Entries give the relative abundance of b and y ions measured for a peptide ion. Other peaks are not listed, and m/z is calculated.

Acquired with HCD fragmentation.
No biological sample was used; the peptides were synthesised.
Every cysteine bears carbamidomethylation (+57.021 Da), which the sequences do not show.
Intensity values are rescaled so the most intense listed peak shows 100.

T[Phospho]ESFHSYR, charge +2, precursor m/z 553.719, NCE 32
175.119 35 y(1)
281.640 28 y(4)^2
338.182 17 y(2)
355.174 25 y(5)^2
398.690 32 y(6)^2
425.214 92 y(3)
463.212 10 y(7)^2
562.273 100 y(4)
709.342 87 y(5)
796.374 56 y(6)
925.416 18 y(7)

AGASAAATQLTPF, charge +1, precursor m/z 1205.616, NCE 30
263.139 37 y(2)
287.135 15 b(4)
358.172 38 b(5)
364.187 33 y(3)
429.209 100 b(6)
500.246 74 b(7)
601.294 47 b(8)
729.353 66 b(9)
842.437 79 b(10)
943.484 44 b(11)

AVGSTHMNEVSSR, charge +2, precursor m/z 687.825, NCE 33
171.113 25 b(2)
175.119 11 y(1)
228.134 13 b(3)
262.151 6 y(2)
315.166 4 b(4)
349.183 21 y(3)
416.214 1 b(5)
448.251 23 y(4)
480.222 69 y(8)^2
530.746 28 y(9)^2
553.273 15 b(6)
574.262 21 y(10)^2
577.294 11 y(5)
602.772 100 y(11)^2
652.307 31 y(12)^2
684.313 8 b(7)
691.337 62 y(6)
798.356 3 b(8)
822.377 96 y(7)
927.399 7 b(9)
959.436 55 y(8)
1026.467 6 b(10)
1060.484 25 y(9)
1147.516 8 y(10)
1204.537 52 y(11)

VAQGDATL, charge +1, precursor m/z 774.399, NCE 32
171.113 96 b(2)
233.150 89 y(2)
299.171 100 b(3)
356.193 39 b(4)
471.220 85 b(5)
476.235 13 y(5)
542.257 47 b(6)
604.294 62 y(6)
643.305 30 b(7)
675.331 15 y(7)

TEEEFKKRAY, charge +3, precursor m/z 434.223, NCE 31
182.081 13 y(1)
231.098 36 b(2)
333.208 8 y(5)^2
406.742 42 y(6)^2
409.219 38 y(3)
471.264 28 y(7)^2
535.785 61 y(8)^2
537.314 100 y(4)
600.306 66 y(9)^2
665.409 62 y(5)
812.478 61 y(6)
941.520 26 y(7)

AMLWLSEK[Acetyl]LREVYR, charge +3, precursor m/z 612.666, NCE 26
175.119 1 y(1)
203.085 29 b(2)
316.169 11 b(3)
418.243 1 y(6)^2
502.248 7 b(4)
503.296 1 y(7)^2
567.817 6 y(8)^2
611.333 49 y(9)^2
615.332 2 b(5)
667.875 88 y(10)^2
760.915 100 y(11)^2
817.457 63 y(12)^2
882.977 2 y(13)^2

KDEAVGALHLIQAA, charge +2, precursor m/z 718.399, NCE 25
161.092 2 y(2)
244.129 9 b(2)
289.151 28 y(3)
373.172 5 b(3)
402.235 8 y(4)
444.209 6 b(4)
461.243 28 b(9)^2
517.785 38 b(10)^2
543.277 20 b(5)
574.327 31 b(11)^2
600.299 3 b(6)
638.356 100 b(12)^2
652.378 12 y(6)
671.336 7 b(7)
673.875 82 b(13)^2
765.462 6 y(7)
784.420 12 b(8)
836.499 2 y(8)
893.520 20 y(9)
921.479 12 b(9)
992.589 6 y(10)
1034.563 17 b(10)
1063.626 4 y(11)
1147.647 29 b(11)
1192.668 3 y(12)
1307.695 6 y(13)

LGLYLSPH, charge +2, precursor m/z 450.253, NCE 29
156.077 29 y(1)
171.113 23 b(2)
253.130 100 y(2)
284.197 20 b(3)
340.162 37 y(3)
453.246 51 y(4)
616.309 61 y(5)
729.393 17 y(6)
786.414 56 y(7)

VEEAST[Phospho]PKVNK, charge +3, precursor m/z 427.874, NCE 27
131.081 3 y(2)^2
147.113 35 y(1)
229.118 96 b(2)
261.156 22 y(2)
293.190 36 y(5)^2
358.161 9 b(3)
360.224 20 y(3)
383.697 4 y(6)^2
427.213 36 y(7)^2
429.198 3 b(4)
462.731 81 y(8)^2
488.319 5 y(4)
527.252 100 y(9)^2
585.372 84 y(5)
591.774 67 y(10)^2
766.386 7 y(6)
853.418 23 y(7)
924.455 20 y(8)

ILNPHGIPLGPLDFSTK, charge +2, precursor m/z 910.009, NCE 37
147.113 21 y(1)
227.175 32 b(2)
248.160 28 y(2)
335.193 31 y(3)
341.218 24 b(3)
438.271 4 b(4)
482.261 39 y(4)
506.801 1 b(10)^2
537.795 2 y(10)^2
575.330 14 b(5)
594.337 11 y(11)^2
597.288 24 y(5)
632.352 41 b(6)
691.377 4 y(13)^2
710.372 4 y(6)
739.904 2 y(14)^2
745.436 30 b(7)
786.433 2 b(15)^2
807.425 25 y(7)
864.446 45 y(8)
955.572 4 b(9)
977.530 9 y(9)
1012.594 8 b(10)
1074.583 100 y(10)
1187.667 5 y(11)
1244.688 13 y(12)
1337.758 3 b(13)
1381.747 4 y(13)
1478.800 3 y(14)

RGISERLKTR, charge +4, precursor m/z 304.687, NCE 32
175.119 50 y(1)
214.130 100 b(2)
276.167 34 y(2)
297.179 2 y(7)^3
327.214 20 b(3)
337.227 22 y(5)^2
350.198 9 b(6)^2
401.748 28 y(6)^2
404.262 20 y(3)
406.741 3 b(7)^2
414.246 6 b(4)
445.264 100 y(7)^2
517.346 25 y(4)
543.289 4 b(5)

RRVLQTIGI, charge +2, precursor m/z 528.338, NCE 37
132.102 26 y(1)
189.123 50 y(2)
263.185 9 b(4)^2
302.207 6 y(3)
313.210 29 b(2)
327.214 29 b(5)^2
377.738 100 b(6)^2
403.255 6 y(4)
434.280 33 b(7)^2
450.287 7 y(8)^2
462.791 35 b(8)^2
525.362 14 b(4)
653.421 7 b(5)
754.468 7 b(6)
867.552 4 b(7)
899.567 3 y(8)
924.574 5 b(8)

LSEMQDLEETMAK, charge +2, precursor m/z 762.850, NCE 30
147.113 16 y(1)
201.123 30 b(2)
218.150 17 y(2)
330.166 38 b(3)
349.190 14 y(3)
450.238 25 y(4)
461.206 6 b(4)
532.750 4 y(9)^2
579.281 30 y(5)
598.270 5 y(10)^2
708.323 49 y(6)
821.407 47 y(7)
936.434 100 y(8)
1064.493 76 y(9)
1195.533 64 y(10)
1324.576 27 y(11)
1411.608 23 y(12)